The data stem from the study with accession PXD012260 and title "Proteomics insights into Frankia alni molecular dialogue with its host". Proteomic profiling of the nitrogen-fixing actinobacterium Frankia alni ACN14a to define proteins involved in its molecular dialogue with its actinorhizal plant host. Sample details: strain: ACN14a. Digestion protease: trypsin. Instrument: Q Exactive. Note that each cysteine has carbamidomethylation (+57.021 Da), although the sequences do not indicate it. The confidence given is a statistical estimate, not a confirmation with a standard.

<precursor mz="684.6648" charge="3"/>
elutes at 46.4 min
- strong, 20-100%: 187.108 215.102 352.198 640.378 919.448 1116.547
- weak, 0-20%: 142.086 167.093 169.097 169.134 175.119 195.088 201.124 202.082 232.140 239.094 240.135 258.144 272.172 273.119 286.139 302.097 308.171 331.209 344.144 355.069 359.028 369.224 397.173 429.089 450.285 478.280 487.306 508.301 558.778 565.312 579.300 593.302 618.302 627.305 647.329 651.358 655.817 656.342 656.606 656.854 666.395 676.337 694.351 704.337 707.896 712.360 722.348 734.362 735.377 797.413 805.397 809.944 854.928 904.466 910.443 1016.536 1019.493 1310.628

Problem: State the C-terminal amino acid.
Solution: Arginine, i.e. R.

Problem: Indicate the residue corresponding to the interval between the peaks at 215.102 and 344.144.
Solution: The residue matching the gap of 129.042 is glutamate (E), residue mass 129.043.

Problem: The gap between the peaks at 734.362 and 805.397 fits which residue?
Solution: Difference 71.035, in line with alanine (A) (residue mass 71.037).

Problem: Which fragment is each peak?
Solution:
ion	m/z
a2	187.108
y11	1116.547
b2	215.102
y18 2+	919.448
y16 2+	797.413
y17 2+	854.928
y9	904.466
y14 2+	712.360
y8	805.397
y7	734.362
y18-H2O 2+	910.443
GH internal	195.088
y1	175.119
y13	1310.628
y12 2+	627.305
y13 2+	655.817
LGH internal	308.171
y3	331.209
y6	647.329
y10	1019.493
y11 2+	558.778
GH-CO internal	167.093
y12-H2O 2+	618.302
y2	232.140
DGL internal	286.139
EDG internal	302.097
VAS internal	258.144
VAS-H2O internal	240.135
b3	344.144

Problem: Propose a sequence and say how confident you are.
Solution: DVEDGLLGHPDVASCGVVGR [0.99]

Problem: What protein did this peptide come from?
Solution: Acyl-CoA synthetase (Long-chain-fatty-acid--CoA ligase) (FRAAL0735, Q0RSQ2), residues 453 to 472.